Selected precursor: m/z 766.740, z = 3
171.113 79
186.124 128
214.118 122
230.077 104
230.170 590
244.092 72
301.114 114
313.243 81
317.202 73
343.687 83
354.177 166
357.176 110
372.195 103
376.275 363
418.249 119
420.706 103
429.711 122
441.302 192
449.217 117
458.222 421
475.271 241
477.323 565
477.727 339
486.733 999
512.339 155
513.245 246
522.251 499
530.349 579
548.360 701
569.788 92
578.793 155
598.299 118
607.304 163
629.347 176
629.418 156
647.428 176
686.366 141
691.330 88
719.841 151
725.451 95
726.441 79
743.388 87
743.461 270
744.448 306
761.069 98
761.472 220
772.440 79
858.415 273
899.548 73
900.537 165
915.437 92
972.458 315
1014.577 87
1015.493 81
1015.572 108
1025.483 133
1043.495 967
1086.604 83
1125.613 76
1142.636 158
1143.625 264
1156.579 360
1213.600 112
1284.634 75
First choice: unidentified
Neutral mass: 2297.198 Da

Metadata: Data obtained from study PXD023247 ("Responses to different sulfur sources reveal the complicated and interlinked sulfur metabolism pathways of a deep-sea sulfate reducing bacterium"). Sample source (organism): Oceanidesulfovibrio marinus. The sample: run type: fraction series; strain: CS1; material: cells. The digest was prepared with trypsin. The mass spectrometer used was Q Exactive Plus, with HCD as the fragmentation method.